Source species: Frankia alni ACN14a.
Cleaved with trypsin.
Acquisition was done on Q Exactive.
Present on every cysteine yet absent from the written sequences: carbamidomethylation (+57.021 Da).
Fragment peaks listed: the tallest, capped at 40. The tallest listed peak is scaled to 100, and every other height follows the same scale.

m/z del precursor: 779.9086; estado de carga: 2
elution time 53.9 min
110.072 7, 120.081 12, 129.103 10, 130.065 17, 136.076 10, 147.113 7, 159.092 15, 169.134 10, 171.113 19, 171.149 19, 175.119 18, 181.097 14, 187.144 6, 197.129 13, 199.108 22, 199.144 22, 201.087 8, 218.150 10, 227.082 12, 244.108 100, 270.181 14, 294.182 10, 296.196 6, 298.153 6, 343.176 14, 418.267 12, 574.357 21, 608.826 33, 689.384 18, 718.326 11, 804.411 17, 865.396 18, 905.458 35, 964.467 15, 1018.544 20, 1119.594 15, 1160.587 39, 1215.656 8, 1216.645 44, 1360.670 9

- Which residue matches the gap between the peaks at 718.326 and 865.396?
  They sit 147.070 apart, and that matches phenylalanine (F) (residue mass 147.068).

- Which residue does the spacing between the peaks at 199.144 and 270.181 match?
  For a gap of 71.037, the match is alanine (A), with residue mass 71.037.

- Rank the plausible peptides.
  - VVAEPVVFGAWNDR [highly likely]

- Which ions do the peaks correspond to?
  imm. F 120.081; imm. W 159.092; a2 171.149; y1 175.119; b2 199.144; b3 270.181; internal PVV 296.196; y6 718.326; y7 865.396; y8 964.467; y10 1160.587; y12 1360.670

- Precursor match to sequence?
  theoretical_mz=779.9043; error=+5.6 ppm.

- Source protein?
  Superoxide dismutase (FRAAL6501, Q0RBR0), residues 46 to 59.

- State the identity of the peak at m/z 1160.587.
  At m/z 1160.587: y10, corresponding to the last 10 residues (PVVFGAWNDR), charge 1+.